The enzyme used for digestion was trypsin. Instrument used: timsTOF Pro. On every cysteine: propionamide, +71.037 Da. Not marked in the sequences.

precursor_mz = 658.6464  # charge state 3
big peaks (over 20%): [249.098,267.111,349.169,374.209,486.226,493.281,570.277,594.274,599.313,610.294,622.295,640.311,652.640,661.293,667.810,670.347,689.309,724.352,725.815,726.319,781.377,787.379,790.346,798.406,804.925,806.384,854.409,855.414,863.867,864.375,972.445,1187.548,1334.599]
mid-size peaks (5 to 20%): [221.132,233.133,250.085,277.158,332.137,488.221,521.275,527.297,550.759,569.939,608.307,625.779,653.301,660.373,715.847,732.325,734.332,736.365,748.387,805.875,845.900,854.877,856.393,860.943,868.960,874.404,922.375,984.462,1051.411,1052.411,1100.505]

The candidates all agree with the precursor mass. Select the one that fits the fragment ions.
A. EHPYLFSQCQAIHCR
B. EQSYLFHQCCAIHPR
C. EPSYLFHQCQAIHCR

A, sequence EHPYLFSQCQAIHCR.

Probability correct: 99%
Interpreted peaks: 349.169 -> y2, 486.226 -> y3, 599.313 -> y4, 670.347 -> y5, 798.406 -> y6, 972.445 -> y7, 1100.505 -> y8, 550.759 -> y8++, 1187.548 -> y9, 594.274 -> y9++, 1334.599 -> y10, 667.810 -> y10++, 724.352 -> y11++, 805.875 -> y12++, 854.409 -> y13++, 569.939 -> y13+++, 267.111 -> b2, 640.311 -> b5, 787.379 -> b6, 874.404 -> b7, 332.137 -> y2-NH3, 781.377 -> y6-NH3, 715.847 -> y11-NH3++, 845.900 -> y13-NH3++, 249.098 -> b2-H2O, 622.295 -> b5-H2O, 856.393 -> b7-H2O, 984.462 -> b8-H2O, 652.640 -> parent-H2O+++, 374.209 -> internal PYL, 521.275 -> internal PYLF, 608.307 -> internal PYLFS, 736.365 -> internal PYLFSQ